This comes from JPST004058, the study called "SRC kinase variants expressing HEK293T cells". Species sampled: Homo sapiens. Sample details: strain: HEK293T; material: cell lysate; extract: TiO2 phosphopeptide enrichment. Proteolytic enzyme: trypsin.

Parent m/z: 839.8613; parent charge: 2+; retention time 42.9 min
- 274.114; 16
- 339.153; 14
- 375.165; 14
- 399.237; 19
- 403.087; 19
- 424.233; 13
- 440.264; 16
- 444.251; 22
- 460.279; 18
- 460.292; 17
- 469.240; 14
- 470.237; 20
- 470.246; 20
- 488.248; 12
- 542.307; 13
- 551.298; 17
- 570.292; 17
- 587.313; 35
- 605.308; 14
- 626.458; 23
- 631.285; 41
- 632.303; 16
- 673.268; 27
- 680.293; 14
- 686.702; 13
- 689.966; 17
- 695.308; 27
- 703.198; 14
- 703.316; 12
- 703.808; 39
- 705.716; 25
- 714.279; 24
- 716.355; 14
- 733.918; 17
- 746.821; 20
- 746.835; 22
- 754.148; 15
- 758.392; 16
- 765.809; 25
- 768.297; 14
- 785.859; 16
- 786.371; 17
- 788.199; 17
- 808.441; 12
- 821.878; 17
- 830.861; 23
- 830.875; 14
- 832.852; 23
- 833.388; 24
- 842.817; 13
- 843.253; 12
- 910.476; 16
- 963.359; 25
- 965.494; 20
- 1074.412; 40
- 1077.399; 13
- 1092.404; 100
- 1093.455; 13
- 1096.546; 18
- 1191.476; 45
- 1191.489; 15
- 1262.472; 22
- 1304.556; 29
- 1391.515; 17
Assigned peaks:
605.308	y5
963.359	y7 +DY[+79.9663]
1092.404	y8 +E
1191.476	y9 +V
1304.556	y10 +L
703.316	y11++ +T
746.821	y12++ +S
274.114	b2 +WS
375.165	b3 +T
488.248	b4 +L
587.313	b5 +V
716.355	b6 +E
1074.412	b8 +DY[+79.9663]
1262.472	b10 +GM
1391.515	b11 +E
399.237	y3-H2O
470.237	b4-H2O
830.861	precursor-H2O++
Putative peptide: WSTLVEDY[+79.9663]GMELR [secure, 99%]
PTMs: phosphorylation on Y8
Molecular formula: C71H108N17O26PS
Precursor error: -1.7 ppm
Matched intensity: 36%
Cleavages seen: 9 of 12
From protein: 26S proteasome non-ATPase regulatory subunit 12 (PSMD12, O00232)
Position in protein: 317-329